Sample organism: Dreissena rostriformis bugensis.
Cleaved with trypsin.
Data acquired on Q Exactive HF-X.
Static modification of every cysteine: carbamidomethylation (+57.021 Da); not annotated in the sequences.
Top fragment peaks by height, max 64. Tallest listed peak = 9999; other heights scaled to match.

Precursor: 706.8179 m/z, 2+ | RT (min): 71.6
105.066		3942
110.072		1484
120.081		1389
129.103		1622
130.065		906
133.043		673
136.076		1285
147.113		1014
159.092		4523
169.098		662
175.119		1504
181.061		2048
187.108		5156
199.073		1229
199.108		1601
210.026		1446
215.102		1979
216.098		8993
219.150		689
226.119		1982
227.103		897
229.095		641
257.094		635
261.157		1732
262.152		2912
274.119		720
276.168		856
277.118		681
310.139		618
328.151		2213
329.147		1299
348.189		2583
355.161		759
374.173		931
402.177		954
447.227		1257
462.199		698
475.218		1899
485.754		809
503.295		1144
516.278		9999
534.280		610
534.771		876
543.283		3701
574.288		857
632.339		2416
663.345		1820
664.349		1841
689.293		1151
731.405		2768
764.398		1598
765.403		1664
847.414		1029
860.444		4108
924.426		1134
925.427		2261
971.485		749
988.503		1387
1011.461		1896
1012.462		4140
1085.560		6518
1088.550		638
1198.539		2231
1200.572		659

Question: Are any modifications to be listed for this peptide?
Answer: None to report.

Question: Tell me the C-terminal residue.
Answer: Lysine (K).

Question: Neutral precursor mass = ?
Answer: 1411.621 Da, which is the difference m/z − 1.00728 multiplied by 2.

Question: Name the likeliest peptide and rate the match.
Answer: SQWSCTFPASGGK
How sure: secure, 99%

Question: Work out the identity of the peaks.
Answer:
120.081: immonium F
129.103: y1-H2O
133.043: immonium C(cam)
147.113: y1
159.092: immonium W
187.108: y2-NH3
199.073: b2-NH3
216.098: b2
261.157: y3
348.189: y4
402.177: b3
516.278: y6
663.345: y7
764.398: y8
924.426: y9
1011.461: y10

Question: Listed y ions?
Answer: y1, y3, y4, y6, y7, y8, y9 and y10.